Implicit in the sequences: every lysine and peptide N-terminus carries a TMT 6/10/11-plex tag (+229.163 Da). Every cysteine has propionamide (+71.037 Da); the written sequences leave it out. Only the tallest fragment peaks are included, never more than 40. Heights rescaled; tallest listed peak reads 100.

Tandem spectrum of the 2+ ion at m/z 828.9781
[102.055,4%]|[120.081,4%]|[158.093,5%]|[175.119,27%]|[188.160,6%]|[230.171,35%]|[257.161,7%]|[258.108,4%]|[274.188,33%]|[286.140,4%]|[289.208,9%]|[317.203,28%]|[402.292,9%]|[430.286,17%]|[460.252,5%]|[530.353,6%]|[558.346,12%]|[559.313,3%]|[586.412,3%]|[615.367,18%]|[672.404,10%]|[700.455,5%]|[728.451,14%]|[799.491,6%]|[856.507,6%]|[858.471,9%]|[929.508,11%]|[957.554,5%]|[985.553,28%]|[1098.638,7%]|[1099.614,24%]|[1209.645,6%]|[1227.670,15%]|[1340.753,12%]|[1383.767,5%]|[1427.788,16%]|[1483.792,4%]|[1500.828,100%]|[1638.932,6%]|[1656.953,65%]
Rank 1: SLQGLAGEIVGEVR 99%
Modified residues: only the fixed ones
Precursor error: +0.4 ppm
Share of listed intensity explained: 75%
Backbone bonds with an ion: 12 of 13
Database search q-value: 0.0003
Source protein: Regulator of microtubule dynamics protein 3 (Rmdn3, Q3UJU9)
Species: Mus musculus
Observed mass: 1655.942 Da
Order not shown by the fragments: G11-E12
Marked peaks:
[102.055,4%] = imm E|[120.081,4%] = unassigned|[158.093,5%] = y1-NH3|[175.119,27%] = y1|[188.160,6%] = unassigned|[230.171,35%] = cleaved tag|[257.161,7%] = y2-NH3|[258.108,4%] = int AGE|[274.188,33%] = y2|[286.140,4%] = int VGE|[289.208,9%] = a1|[317.203,28%] = b1|[402.292,9%] = a2|[430.286,17%] = b2|[460.252,5%] = y4|[530.353,6%] = a3|[558.346,12%] = b3|[559.313,3%] = unassigned|[586.412,3%] = unassigned|[615.367,18%] = b4|[672.404,10%] = y6|[700.455,5%] = a5|[728.451,14%] = b5|[799.491,6%] = b6|[856.507,6%] = b7|[858.471,9%] = y8|[929.508,11%] = y9|[957.554,5%] = a8|[985.553,28%] = b8|[1098.638,7%] = b9|[1099.614,24%] = y11|[1209.645,6%] = unassigned|[1227.670,15%] = y12|[1340.753,12%] = y13|[1383.767,5%] = b12|[1427.788,16%] = unassigned|[1483.792,4%] = unassigned|[1500.828,100%] = unassigned|[1638.932,6%] = unassigned|[1656.953,65%] = p

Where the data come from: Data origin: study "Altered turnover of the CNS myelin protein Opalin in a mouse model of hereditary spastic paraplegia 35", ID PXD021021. This sample is of Mus musculus origin. The sample: material: brain myelin; mixed conditions: wild type and FA2H knockout at 6, 13 and 17 months. Proteins were proteolysed with trypsin. MS used: LTQ Orbitrap Velos. Charge deconvolution was applied to those fragments whose charge was readable.